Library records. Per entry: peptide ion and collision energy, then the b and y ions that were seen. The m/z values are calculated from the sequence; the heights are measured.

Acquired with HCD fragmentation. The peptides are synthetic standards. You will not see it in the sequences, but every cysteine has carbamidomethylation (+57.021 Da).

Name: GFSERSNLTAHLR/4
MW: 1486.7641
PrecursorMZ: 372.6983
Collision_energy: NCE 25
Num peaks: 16
175.119 10 y1
205.097 9 b2
213.135 11 y3^2+
248.653 7 y4^2+
288.203 11 y2
299.177 8 y5^2+
355.719 3 y6^2+
356.540 3 y9^3+
399.555 9 y10^3+
425.262 24 y3
428.565 100 y11^3+
477.588 1 y12^3+
496.299 42 y4
534.307 3 y9^2+
597.347 26 y5
598.828 2 y10^2+

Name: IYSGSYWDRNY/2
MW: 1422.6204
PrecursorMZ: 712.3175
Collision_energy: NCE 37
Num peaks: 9
277.155 18 b2
452.225 37 y3
567.252 11 y4
753.331 21 y5
916.395 20 y6
1003.427 9 y7
1060.448 27 y8
1147.480 100 y9
1310.544 20 y10

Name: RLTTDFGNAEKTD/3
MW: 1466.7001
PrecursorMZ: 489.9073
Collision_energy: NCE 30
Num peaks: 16
134.045 10 y1
235.092 3 y2
270.192 2 b2
339.159 3 y6^2+
363.187 16 y3
371.240 8 b3
453.227 2 b8^2+
472.288 5 b4
488.746 4 b9^2+
492.230 14 y4
563.267 19 y5
587.315 100 b5
677.310 8 y6
791.405 19 b7
881.400 2 y8
905.448 7 b8

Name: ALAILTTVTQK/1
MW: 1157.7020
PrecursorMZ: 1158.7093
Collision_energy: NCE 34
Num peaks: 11
185.128 26 b2
256.166 63 b3
275.171 16 y2
369.250 100 b4
376.219 50 y3
475.287 23 y4
482.334 40 b5
576.335 26 y5
583.381 17 b6
677.383 48 y6
790.467 18 y7

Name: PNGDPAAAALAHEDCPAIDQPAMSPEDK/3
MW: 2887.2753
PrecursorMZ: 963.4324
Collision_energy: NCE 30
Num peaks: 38
147.113 3 y1
212.103 37 b2
262.140 13 y2
269.124 13 b3
384.151 100 b4
481.204 2 b5
488.235 65 y4
552.241 8 b6
575.267 42 y5
608.291 6 b13^2+
623.278 8 b7
665.805 11 b14^2+
694.315 7 b8
706.308 15 y6
745.820 10 b15^2+
765.353 4 b9
777.345 9 y7
829.865 11 b17^2+
874.398 60 y8
878.437 3 b10
886.407 3 b18^2+
943.921 11 b19^2+
949.474 6 b11
970.412 10 y17^2+
1002.456 17 y9
1007.950 6 b20^2+
1117.483 29 y10
1133.509 7 y21^2+
1169.028 3 y22^2+
1230.567 10 y11
1253.073 41 y24^2+
1301.604 3 y12
1339.097 9 y26^2+
1396.119 3 y27^2+
1398.657 17 y13
1490.633 4 b15
1558.688 3 y14
1673.715 3 y15

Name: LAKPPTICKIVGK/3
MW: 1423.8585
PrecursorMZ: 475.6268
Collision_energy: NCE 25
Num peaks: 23
147.113 3 y1
185.128 8 b2
204.134 4 y2
303.203 3 y3
304.692 1 b6^2+
313.223 2 b3
352.710 5 y6^2+
409.252 3 y7^2+
416.287 3 y4
508.302 5 y9^2+
544.382 4 y5
556.828 100 y10^2+
561.839 1 b10^2+
608.377 5 b6
611.373 2 b11^2+
620.876 32 y11^2+
639.884 1 b12^2+
656.394 22 y12^2+
704.412 8 y6
721.461 2 b7
817.496 2 y7
1015.597 1 y9
1112.650 2 y10

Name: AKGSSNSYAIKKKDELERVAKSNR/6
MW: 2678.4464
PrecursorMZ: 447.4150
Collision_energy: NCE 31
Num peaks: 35
175.119 15 y1
188.601 2 y3^2+
200.139 12 b2
257.161 3 b3
273.138 2 b6^2+
277.503 1 y7^3+
289.162 4 y2
316.654 3 b7^2+
337.701 1 y6^2+
344.193 5 b4
358.212 5 y9^3+
376.194 17 y3
401.226 4 y10^3+
415.751 9 y7^2+
431.225 10 b5
439.569 6 y11^3+
480.273 15 y8^2+
482.267 15 y12^3+
504.289 6 y4
524.965 37 y13^3+
536.815 26 y9^2+
545.268 14 b6
567.664 100 y14^3+
575.326 4 y5
601.336 33 y10^2+
605.358 37 y15^3+
629.037 63 y16^3+
632.300 8 b7
658.849 37 y11^2+
674.394 3 y6
683.392 10 y17^3+
712.403 5 y18^3+
722.897 39 y12^2+
786.944 31 y13^2+
850.992 8 y14^2+

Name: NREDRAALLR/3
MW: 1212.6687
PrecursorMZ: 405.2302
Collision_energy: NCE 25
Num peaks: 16
175.119 24 y1
271.151 5 b2
288.203 8 y2
336.165 27 b5^2+
350.235 73 y6^2+
371.683 2 b6^2+
400.194 36 b3
401.287 18 y3
407.202 6 b7^2+
407.748 100 y7^2+
463.744 31 b8^2+
472.270 23 y8^2+
472.324 18 y4
515.221 33 b4
520.286 44 b9^2+
543.361 23 y5

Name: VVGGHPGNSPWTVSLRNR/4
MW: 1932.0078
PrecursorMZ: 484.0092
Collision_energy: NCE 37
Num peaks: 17
175.119 4 y1
199.144 3 b2
289.162 2 y2
423.251 2 y7^2+
495.264 3 y13^3+
516.291 2 y8^2+
564.817 11 y9^2+
578.964 2 y16^3+
608.333 5 y10^2+
611.987 1 y17^3+
645.379 2 y5
665.355 5 y11^2+
693.865 17 y12^2+
742.392 100 y13^2+
744.448 1 y6
845.495 2 y7
1128.627 2 y9

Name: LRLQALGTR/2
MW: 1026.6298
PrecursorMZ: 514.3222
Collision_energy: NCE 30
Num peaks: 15
175.119 58 y1
270.192 23 b2
276.167 2 y2
333.188 17 y3
383.277 4 b3
446.272 13 y4
457.780 14 y8^2+
511.335 13 b4
517.309 38 y5
582.372 17 b5
645.368 40 y6
695.456 38 b6
752.478 23 b7
758.452 100 y7
853.525 33 b8

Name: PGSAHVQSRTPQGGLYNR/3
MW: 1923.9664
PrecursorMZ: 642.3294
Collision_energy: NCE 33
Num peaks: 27
155.081 11 b2
175.119 8 y1
242.114 17 b3
313.151 11 b4
450.210 25 b5
452.225 6 y3
452.735 8 y8^2+
460.738 8 b9^2+
511.262 3 b10^2+
549.278 14 b6
581.310 6 y10^2+
622.331 3 y5
623.818 6 b12^2+
624.826 22 y11^2+
677.337 3 b7
679.352 11 y6
680.839 8 b14^2+
688.855 81 y12^2+
737.381 6 b15^2+
738.389 100 y13^2+
806.919 75 y14^2+
807.411 64 y7
842.437 17 y15^2+
885.953 17 y16^2+
904.464 19 y8
914.464 47 y17^2+
1005.511 6 y9

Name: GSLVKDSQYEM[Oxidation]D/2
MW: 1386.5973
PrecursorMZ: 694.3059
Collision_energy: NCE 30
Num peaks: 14
258.145 18 b3
281.080 100 y2
357.213 17 b4
410.123 17 y3
489.748 6 b9^2+
573.186 13 y4
600.335 15 b6
622.279 13 y10^2+
687.367 7 b7
815.426 39 b8
978.489 21 b9
1031.399 18 y8
1107.532 29 b10
1130.467 14 y9

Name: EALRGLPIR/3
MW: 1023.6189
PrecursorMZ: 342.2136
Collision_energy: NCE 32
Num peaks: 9
175.119 51 y1
193.132 16 y3^2+
288.203 27 y2
356.235 6 y6^2+
385.256 100 y3
412.777 10 y7^2+
448.295 9 y8^2+
527.294 1 b5
555.361 6 y5